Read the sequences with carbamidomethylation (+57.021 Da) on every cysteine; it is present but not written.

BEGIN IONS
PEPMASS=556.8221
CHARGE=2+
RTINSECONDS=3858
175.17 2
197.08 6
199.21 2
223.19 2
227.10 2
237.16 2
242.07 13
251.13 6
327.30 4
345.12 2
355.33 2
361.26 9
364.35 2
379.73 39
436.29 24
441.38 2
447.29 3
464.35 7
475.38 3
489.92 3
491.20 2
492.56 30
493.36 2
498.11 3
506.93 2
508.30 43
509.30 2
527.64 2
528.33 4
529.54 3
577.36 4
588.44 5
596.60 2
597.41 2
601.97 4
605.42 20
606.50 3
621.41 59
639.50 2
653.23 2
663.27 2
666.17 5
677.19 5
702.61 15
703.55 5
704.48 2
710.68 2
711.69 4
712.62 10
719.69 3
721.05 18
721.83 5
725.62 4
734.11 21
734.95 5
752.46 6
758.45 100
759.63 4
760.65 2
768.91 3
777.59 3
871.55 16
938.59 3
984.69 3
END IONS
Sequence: GALIHLFWR, 99%
Elemental formula: C55H81N15O10 | Theoretical neutral mass: 1111.6291 Da | Bonds covered: 8 of 8 | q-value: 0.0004 | Precursor neutral mass: 1111.630 Da | Residues the ladder does not order: none
Fragment matches: 175.17 -> y(1), 361.26 -> y(2), 508.30 -> y(3), 621.41 -> y(4), 758.45 -> y(5), 379.73 -> y(5)(2+), 871.55 -> y(6), 436.29 -> y(6)(2+), 984.69 -> y(7), 528.33 -> y(8)(2+), 242.07 -> b(3), 355.33 -> b(4), 605.42 -> b(6), 752.46 -> b(7), 938.59 -> b(8), 327.30 -> a(4), 464.35 -> a(5), 509.30 -> y(3) iso1, 606.50 -> b(6) iso1, 759.63 -> y(5) iso1

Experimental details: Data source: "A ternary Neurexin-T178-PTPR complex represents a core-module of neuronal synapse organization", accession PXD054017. Species listed for the study: Mus musculus and Rattus norvegicus. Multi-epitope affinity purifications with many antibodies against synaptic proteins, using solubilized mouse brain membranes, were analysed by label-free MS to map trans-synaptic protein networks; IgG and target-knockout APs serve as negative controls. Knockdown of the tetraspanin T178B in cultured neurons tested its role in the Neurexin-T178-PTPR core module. Sample conditions: material: brain membrane fraction; treatment: affinity purification with anti-XKR6; method: Orbitrap Elite, CID top10. Protease used: trypsin. Fragment tolerance: 0.5 m/z.